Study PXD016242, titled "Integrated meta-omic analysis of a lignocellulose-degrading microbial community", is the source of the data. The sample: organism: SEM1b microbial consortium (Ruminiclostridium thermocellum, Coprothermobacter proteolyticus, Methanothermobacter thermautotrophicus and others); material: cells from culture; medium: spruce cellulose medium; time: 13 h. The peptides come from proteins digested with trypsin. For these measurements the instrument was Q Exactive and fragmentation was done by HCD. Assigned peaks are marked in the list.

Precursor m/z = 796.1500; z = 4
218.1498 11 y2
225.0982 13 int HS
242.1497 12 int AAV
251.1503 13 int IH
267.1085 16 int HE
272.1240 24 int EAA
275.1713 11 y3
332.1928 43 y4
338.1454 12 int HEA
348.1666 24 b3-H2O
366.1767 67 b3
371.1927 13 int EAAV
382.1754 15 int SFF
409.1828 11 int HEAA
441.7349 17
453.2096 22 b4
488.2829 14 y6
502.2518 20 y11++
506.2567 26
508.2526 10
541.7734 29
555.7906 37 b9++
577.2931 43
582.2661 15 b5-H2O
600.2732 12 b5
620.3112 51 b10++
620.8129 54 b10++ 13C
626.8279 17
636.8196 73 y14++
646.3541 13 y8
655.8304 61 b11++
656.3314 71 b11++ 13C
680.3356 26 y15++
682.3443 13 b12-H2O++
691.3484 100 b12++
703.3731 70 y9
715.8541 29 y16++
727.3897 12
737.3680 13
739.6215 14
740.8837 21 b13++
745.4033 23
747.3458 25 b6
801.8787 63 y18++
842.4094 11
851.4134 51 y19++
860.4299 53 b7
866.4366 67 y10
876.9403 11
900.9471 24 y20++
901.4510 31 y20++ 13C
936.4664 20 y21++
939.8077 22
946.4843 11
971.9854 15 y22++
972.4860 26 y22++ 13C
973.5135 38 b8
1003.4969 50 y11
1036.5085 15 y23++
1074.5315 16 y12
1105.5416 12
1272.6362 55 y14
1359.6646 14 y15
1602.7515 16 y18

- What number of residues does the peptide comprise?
  Residue count: 32.

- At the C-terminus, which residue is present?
  Lysine (K).

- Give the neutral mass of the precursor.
  It comes to 3180.571 Da, via (m/z − 1.00728) × 4.

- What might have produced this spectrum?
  {"DIHSFFLIHEAAVVGDASPTAHYGGTGVGGAK": "99%"}